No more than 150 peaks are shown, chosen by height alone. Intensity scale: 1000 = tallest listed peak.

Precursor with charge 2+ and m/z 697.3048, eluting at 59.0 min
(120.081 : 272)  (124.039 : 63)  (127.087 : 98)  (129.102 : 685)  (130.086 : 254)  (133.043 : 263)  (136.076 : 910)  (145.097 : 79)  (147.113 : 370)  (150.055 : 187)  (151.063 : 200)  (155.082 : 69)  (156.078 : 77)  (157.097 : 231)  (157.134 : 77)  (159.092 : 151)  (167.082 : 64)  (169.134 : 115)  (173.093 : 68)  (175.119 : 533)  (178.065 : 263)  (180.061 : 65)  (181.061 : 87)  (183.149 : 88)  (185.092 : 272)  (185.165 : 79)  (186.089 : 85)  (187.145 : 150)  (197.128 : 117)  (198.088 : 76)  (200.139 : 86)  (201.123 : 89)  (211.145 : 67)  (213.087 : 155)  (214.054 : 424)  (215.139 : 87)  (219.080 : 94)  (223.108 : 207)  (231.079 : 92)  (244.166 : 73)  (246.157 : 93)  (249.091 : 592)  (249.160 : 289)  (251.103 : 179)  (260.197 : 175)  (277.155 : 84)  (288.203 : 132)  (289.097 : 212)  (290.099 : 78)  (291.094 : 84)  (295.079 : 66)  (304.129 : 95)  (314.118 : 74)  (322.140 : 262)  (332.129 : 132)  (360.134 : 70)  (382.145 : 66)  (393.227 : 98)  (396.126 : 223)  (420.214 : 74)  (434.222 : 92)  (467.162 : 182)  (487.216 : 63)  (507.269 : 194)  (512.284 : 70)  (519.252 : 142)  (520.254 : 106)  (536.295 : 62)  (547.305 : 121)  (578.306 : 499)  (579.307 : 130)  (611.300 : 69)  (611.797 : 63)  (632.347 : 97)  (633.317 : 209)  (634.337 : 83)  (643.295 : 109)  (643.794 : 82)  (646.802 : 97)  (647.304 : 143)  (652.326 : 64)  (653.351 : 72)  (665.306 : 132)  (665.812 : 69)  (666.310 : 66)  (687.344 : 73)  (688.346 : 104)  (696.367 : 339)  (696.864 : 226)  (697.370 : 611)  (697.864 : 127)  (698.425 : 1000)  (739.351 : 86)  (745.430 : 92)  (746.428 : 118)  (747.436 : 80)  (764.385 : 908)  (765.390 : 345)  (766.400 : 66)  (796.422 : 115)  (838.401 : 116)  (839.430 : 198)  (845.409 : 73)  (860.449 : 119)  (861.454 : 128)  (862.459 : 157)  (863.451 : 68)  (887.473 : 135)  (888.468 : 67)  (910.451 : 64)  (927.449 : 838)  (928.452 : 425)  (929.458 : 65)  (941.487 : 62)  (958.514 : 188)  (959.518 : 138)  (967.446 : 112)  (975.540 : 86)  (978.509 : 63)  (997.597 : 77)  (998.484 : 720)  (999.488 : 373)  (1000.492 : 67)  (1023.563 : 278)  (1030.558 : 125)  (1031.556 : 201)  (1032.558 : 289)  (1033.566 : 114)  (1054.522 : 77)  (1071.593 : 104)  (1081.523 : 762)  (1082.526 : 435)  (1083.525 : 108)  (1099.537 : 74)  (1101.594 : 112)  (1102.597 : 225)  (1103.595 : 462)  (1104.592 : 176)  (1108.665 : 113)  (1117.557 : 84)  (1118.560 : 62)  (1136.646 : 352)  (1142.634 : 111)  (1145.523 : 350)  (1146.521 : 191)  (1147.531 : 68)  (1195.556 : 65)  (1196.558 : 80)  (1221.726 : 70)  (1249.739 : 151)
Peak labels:
y1: 175.119
y2: 246.157
y3: 393.227
y4: 507.269
y5: 578.306
y6: 764.385
y7: 927.449
y8: 998.484
y9: 1145.523
b2: 249.091
b3: 396.126
b4: 467.162
y9-CH4SO: 1081.523
b2-CH4SO: 185.092
b2-H2O: 231.079
b3-CH4SO: 332.129
parent-CH4SO²⁺: 665.306
int. M(ox)AY: 382.145
imm(F): 120.081
imm(Y): 136.076
imm(W): 159.092
y5 iso1: 579.307
parent-CH4SO²⁺ iso1: 665.812
parent-CH4SO²⁺ iso2: 666.310
y6 iso1: 765.390
y7 iso1: 928.452
y7 iso2: 929.458
y8 iso1: 999.488
y8 iso2: 1000.492
y9-CH4SO iso1: 1082.526
y9-CH4SO iso2: 1083.525
y9 iso1: 1146.521
y9 iso2: 1147.531
Best hit: TM(ox)M(ox)AYWANFAR
Confidence: secure
Monoisotopic mass: 1392.5955 Da | Error: -0.3 ppm | Matched intensity: 38% | Bonds covered: 9 of 10 | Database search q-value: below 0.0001 | Source protein: Carboxylic ester hydrolase (ces3, A0A8P4KE00) | Position in protein: 518-528 | Stretches of unproven order: T1-M2

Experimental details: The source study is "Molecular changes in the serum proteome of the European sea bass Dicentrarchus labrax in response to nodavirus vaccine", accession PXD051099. Sample origin: Dicentrarchus labrax. Conditions of this sample: material: blood serum. Protease for the digest: trypsin. The spectra were recorded on Orbitrap Exploris 480.